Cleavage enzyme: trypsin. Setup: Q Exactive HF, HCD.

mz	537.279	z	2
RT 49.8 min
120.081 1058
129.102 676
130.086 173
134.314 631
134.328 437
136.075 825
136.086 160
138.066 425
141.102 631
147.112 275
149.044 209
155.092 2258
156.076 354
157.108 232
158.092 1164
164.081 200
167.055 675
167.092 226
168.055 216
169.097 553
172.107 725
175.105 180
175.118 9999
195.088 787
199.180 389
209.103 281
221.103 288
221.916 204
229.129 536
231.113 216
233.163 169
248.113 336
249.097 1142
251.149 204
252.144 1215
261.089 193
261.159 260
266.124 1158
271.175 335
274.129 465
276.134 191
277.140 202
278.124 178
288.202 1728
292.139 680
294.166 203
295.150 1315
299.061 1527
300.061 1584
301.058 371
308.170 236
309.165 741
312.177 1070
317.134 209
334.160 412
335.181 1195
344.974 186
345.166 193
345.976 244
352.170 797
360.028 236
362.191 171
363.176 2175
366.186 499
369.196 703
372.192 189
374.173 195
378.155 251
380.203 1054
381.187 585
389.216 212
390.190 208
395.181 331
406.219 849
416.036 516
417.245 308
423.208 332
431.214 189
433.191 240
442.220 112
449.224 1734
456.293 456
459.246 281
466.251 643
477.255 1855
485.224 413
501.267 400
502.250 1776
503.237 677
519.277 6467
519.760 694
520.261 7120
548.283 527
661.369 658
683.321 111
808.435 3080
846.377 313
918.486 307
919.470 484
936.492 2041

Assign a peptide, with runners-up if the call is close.
#1 HQFLMELR (0.99)

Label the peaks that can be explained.
Imm-F at 120.08; y1-H2O at 157.11; y1-NH3 at 158.09; y1 at 175.12; b2-H2O at 248.11; b2-NH3 at 249.10; b2 at 266.12; y2-NH3 at 271.18; y2 at 288.20; internal LME at 374.17; internal QFL at 389.22; b3-H2O at 395.18; y3 at 417.25; y4 at 548.28; y5 at 661.37; y6 at 808.44; y7-H2O at 918.49; y7-NH3 at 919.47; y7 at 936.49

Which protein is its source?
Inactive glycosyltransferase 25 family member 3 (Cercam, A3KGW5), residues 116 to 123.

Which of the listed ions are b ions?
b2.